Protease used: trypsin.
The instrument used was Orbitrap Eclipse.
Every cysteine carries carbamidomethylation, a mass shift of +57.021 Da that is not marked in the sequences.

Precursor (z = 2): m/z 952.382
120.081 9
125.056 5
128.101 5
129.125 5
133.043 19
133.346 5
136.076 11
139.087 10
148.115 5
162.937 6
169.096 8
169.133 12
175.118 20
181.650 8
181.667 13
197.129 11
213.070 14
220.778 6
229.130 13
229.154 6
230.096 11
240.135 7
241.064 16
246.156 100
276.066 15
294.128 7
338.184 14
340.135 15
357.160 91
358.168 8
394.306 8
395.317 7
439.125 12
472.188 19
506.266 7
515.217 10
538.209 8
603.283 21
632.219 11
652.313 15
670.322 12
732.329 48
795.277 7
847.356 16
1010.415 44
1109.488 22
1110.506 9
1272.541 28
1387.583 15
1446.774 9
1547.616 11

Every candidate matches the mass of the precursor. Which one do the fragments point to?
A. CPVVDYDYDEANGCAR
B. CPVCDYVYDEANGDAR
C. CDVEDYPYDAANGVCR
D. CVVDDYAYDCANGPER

CPVCDYVYDEANGDAR, labeled B. Series b and y, matched ions: 4 for A, 13 for B, 2 for C and 1 for D.

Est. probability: 99%
Matched peaks: a1+ (133.043), immonium Y (136.076), int(PV-CO) (169.133), y1+ (175.118), int(PV) (197.129), y2-NH3+ (229.130), a2+ (230.096), y2+ (246.156), int(CD) (276.066), b3+ (357.160), int(PVCD) (472.188), y5-NH3+ (515.217), y6+ (603.283), b5+ (632.219), y7+ (732.329), b6+ (795.277), y8+ (847.356), y9+ (1010.415), y10+ (1109.488), y11+ (1272.541), y12+ (1387.583), y13+ (1547.616)